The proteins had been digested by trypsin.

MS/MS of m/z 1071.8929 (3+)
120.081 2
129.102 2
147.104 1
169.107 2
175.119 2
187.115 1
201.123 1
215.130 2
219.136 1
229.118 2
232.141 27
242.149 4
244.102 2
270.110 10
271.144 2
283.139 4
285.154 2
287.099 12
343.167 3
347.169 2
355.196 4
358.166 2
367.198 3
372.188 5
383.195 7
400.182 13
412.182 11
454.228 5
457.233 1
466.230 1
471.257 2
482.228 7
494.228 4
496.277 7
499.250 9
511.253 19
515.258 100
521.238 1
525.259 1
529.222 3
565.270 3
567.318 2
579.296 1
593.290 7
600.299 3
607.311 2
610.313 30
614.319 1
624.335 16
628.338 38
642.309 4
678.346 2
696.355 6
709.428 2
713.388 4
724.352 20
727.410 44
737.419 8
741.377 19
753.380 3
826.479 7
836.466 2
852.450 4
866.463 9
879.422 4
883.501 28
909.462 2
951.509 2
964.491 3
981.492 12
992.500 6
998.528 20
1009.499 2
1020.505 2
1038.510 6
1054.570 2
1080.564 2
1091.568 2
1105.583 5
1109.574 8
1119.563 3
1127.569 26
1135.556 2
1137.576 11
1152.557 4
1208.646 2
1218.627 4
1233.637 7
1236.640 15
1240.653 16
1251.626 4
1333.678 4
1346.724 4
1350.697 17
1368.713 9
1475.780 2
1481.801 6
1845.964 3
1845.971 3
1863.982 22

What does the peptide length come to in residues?
31 residues long.

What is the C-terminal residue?
R, that is, arginine.

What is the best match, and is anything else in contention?
DGNLVEIPANEVVPGDILQLEDGVVIPADGR (95%)

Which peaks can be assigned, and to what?
175.12 is y1+, 201.12 is internal VE-CO, 229.12 is internal VE, 232.14 is y2+, 242.15 is internal LQ, 270.11 is internal PGD, 283.14 is internal PAN, 285.15 is internal GNL, 287.10 is b3+, 347.17 is y3+, 372.19 is a4+, 383.20 is internal PGDI, 400.18 is b4+, 412.18 is internal PANE, 471.26 is a5+, 482.23 is b5-NH3+, 496.28 is internal PGDIL, 499.25 is b5+, 511.25 is internal PANEV, 515.26 is y5+, 624.34 is internal PGDILQ, 628.34 is y6+, 713.39 is a7+, 724.35 is b7-NH3+, 727.41 is y7+, 741.38 is b7+, 826.48 is y8+, 883.50 is y9+, 909.46 is b9+, 981.49 is y10-NH3+, 998.53 is y10+, 1127.57 is y11+, 1152.56 is b11+, 1240.65 is y12+, 1251.63 is b12+, 1350.70 is b13+, 1368.71 is y13+, 1481.80 is y14+, 1845.96 is b18+, 1845.97 is y18-H2O+, 1863.98 is y18+